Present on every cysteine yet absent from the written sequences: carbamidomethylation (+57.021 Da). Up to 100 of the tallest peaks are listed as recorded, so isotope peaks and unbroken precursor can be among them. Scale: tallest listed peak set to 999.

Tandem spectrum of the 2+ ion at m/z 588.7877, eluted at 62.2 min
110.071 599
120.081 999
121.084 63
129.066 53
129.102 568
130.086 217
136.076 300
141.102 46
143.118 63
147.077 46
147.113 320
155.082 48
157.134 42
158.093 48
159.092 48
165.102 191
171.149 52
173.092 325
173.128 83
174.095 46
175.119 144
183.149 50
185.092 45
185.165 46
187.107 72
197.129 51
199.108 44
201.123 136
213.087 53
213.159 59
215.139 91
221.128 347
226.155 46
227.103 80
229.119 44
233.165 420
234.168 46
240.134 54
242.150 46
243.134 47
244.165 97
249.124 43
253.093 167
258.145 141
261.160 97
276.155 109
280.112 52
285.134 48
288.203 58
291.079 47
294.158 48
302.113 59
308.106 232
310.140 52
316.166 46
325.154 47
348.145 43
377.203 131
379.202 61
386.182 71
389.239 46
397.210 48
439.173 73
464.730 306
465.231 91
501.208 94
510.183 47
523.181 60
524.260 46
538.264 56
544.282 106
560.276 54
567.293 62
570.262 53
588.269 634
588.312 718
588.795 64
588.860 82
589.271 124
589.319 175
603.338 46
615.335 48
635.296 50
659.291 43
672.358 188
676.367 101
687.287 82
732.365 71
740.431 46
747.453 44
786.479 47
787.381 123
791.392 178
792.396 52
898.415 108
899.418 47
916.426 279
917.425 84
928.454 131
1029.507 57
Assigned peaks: 147.113 -> y1 +K, 276.155 -> y2 +E, 377.203 -> y3 +T, 676.367 -> y5 +WI, 791.392 -> y6 +D, 928.454 -> y7 +H, 464.730 -> y7 2+, 538.264 -> y8 2+ +F, 249.124 -> b2 +TF, 386.182 -> b3 +H, 501.208 -> b4 +D, 687.287 -> b5 +W, 129.102 -> y1-H2O, 130.086 -> y1-NH3, 258.145 -> y2-H2O, 221.128 -> a2, 659.291 -> a5, 439.173 -> int(HDW), 110.071 -> immonium H, 120.081 -> immonium F, 159.092 -> immonium W, 121.084 -> immonium F M+1, 465.231 -> y7 2+ M+1, 792.396 -> y6 M+1
Putative peptide: TFHDWITEK
ID confidence: very high, 99%
Next best: none found
Mods: none
Chemical formula: C55H77N13O16
Monoisotopic mass: 1175.5611 Da
Protein: Dihydropteridine reductase (QDPR, Q3T0Z7)
Position in protein: 209-217
Peptide ends: one end was not made by the enzyme

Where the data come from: Species: Bos taurus. The sample: material: rod outer segment membranes. The digesting enzyme was trypsin. Acquired on Orbitrap Exploris 480 with HCD.